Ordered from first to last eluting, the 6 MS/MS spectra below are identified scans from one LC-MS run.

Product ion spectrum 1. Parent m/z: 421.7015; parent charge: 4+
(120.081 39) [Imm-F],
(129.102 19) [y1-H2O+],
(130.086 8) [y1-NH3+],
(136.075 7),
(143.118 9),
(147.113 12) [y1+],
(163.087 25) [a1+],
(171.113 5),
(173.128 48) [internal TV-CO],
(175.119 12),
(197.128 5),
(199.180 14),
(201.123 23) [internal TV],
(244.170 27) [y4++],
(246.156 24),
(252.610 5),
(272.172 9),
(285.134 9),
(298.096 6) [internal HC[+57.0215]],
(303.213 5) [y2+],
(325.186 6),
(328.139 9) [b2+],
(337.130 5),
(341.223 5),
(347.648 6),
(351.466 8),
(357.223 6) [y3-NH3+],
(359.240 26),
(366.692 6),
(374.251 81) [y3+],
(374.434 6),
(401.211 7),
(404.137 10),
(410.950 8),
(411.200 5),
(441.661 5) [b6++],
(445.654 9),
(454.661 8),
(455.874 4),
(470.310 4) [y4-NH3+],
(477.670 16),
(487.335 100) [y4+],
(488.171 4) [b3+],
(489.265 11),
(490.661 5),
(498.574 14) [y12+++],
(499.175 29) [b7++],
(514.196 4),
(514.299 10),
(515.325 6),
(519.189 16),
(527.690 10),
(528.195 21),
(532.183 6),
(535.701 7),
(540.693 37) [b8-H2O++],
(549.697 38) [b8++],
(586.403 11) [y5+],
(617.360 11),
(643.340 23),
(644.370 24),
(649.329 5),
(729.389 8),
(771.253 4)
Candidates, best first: {"[+43.0058]-FHC[+57.0215]PHC[+57.0215]DTVIARK": 0.99}
PTMs: carbamylation on the N-terminus, carbamidomethylation on C3 and carbamidomethylation on C6
Calculated monoisotopic mass: 1682.7770 Da
Protein match: Transcriptional repressor CTCF (CTCF, P49711)
Position in protein: 437-449

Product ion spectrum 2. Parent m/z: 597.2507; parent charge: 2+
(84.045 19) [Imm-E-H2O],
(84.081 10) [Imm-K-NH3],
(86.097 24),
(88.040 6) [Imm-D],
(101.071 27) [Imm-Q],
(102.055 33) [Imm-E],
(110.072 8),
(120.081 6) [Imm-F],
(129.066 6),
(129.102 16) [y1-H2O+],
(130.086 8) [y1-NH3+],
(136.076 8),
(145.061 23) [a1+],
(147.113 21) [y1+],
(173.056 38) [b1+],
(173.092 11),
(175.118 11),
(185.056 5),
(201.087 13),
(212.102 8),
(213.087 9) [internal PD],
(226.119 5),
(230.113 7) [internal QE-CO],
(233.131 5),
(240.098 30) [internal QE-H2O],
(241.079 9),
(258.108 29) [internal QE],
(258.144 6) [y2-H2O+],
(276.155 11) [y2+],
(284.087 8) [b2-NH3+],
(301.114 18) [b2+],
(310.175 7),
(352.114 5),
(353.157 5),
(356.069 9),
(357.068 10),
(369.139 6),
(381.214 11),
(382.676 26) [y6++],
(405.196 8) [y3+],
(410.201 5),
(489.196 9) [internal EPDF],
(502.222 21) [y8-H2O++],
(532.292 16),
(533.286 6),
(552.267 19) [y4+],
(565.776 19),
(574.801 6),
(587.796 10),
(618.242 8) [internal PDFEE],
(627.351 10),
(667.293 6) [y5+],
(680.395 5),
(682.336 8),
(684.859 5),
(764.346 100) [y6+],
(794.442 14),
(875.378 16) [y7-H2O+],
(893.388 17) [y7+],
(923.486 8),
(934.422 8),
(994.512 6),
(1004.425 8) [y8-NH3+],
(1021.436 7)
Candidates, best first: {"[+43.0058]-EQEPDFEEK": 0.99}
PTMs: carbamylation on the N-terminus
Calculated monoisotopic mass: 1192.4884 Da
Protein match: Zinc finger CCCH domain-containing protein 18 (ZC3H18, Q86VM9)
Position in protein: 320-328

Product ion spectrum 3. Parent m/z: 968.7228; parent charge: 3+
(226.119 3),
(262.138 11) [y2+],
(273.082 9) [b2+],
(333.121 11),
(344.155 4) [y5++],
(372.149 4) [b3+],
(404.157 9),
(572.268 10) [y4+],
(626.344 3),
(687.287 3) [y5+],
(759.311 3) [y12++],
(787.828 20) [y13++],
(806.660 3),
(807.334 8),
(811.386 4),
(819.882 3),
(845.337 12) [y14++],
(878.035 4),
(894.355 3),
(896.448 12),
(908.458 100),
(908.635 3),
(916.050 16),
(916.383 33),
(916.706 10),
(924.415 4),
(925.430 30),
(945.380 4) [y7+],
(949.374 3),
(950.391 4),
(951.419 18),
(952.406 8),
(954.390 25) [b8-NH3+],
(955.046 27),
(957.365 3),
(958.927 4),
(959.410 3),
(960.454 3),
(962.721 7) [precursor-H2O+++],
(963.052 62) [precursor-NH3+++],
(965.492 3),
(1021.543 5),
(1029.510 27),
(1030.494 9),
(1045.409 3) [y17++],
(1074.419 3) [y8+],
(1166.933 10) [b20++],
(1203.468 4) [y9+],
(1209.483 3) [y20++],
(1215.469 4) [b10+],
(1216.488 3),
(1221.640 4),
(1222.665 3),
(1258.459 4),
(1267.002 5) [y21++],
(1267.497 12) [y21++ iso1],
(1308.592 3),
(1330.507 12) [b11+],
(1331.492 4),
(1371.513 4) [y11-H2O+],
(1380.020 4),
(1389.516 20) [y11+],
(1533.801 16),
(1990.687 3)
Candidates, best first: {"[+43.0058]-DNVDAQEREDDGKGEEEEEDYFDK": 0.99}
PTMs: carbamylation on the N-terminus
Calculated monoisotopic mass: 2903.1489 Da
Protein match: Zinc finger protein 106 (ZNF106, Q9H2Y7)
Position in protein: 46-69

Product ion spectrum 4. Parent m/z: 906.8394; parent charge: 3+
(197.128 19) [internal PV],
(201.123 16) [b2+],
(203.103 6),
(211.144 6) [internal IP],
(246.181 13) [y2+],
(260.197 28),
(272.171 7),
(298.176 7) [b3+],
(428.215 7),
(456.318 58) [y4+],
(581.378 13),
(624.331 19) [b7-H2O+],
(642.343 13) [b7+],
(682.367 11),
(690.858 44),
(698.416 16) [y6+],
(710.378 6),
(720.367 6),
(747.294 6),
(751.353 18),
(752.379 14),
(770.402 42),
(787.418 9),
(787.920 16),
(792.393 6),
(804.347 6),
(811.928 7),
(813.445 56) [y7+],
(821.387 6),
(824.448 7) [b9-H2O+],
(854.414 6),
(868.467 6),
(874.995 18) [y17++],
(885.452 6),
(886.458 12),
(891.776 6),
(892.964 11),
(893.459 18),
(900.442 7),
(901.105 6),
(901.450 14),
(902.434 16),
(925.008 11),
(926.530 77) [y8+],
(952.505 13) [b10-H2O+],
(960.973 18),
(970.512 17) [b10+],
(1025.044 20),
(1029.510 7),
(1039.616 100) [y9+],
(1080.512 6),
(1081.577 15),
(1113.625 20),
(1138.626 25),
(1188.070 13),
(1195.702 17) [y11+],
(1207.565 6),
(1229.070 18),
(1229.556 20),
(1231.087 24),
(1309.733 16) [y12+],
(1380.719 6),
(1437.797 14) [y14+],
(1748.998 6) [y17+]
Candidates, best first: {"SIPVSGTSIQPTLGANGVILDNQPIVK": 0.99}
PTMs: none
Calculated monoisotopic mass: 2717.4963 Da
Protein match: Chromodomain-helicase-DNA-binding protein 9 (CHD9, Q3L8U1)
Position in protein: 2403-2429

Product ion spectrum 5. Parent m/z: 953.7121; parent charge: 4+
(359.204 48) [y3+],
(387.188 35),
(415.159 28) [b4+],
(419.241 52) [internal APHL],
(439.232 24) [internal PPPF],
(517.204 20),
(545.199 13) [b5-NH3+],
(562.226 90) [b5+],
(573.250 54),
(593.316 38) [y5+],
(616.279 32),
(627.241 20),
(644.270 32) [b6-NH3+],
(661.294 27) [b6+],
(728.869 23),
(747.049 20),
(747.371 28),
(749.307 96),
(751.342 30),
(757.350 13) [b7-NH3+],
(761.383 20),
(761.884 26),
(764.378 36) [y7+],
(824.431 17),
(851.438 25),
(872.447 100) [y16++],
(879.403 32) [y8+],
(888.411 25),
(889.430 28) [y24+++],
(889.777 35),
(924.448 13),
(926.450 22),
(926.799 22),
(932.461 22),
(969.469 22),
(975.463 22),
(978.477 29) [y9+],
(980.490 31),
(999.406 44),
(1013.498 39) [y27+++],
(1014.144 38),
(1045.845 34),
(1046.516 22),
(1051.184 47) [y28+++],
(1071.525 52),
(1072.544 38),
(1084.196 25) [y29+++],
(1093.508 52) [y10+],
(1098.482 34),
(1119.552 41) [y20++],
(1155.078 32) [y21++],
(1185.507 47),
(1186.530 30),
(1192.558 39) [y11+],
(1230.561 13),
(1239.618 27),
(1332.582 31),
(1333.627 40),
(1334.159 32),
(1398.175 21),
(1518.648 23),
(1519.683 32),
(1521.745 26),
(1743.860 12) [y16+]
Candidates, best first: {"DANNFVLDEQTQQAPHLM[+15.9949]PPPFLVDVDGNPHPSR": 0.90}
PTMs: oxidation on M18
Calculated monoisotopic mass: 3810.8060 Da
Protein match: PH-interacting protein (PHIP, Q8WWQ0)
Position in protein: 568-601

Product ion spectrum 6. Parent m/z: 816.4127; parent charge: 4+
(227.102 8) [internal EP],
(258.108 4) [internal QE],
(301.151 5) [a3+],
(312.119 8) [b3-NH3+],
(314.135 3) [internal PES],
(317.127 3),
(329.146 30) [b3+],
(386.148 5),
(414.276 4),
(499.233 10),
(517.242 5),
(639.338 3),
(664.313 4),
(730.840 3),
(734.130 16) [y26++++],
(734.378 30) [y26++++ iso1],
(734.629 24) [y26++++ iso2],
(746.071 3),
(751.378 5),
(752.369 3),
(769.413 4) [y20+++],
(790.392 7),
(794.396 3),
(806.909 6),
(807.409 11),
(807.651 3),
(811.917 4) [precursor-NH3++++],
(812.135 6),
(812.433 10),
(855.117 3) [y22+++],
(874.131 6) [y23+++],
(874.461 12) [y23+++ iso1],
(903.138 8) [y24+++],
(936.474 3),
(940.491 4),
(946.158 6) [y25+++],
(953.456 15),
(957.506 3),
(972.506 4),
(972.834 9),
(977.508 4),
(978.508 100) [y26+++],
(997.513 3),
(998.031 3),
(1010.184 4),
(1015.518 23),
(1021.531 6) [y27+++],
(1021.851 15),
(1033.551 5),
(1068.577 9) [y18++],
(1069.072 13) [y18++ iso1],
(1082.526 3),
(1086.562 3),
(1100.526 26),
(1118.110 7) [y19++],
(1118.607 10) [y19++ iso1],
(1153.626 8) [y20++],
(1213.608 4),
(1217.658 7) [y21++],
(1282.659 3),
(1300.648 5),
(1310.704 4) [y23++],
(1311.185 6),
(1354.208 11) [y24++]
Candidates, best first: {"AQEPESGEQAVAAVEALEREPGRPWQWLK isolated at M+1": 0.90}
PTMs: none
Calculated monoisotopic mass: 3260.6214 Da
Protein match: Zinc finger protein 496 (ZNF496, Q96IT1)
Position in protein: 104-132

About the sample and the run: The analysed material came from Homo sapiens. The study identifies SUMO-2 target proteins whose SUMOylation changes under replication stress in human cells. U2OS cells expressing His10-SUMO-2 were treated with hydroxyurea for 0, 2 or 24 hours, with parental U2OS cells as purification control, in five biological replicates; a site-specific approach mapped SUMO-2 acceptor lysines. The proteins were cleaved with trypsin. Peptide fragmentation: HCD.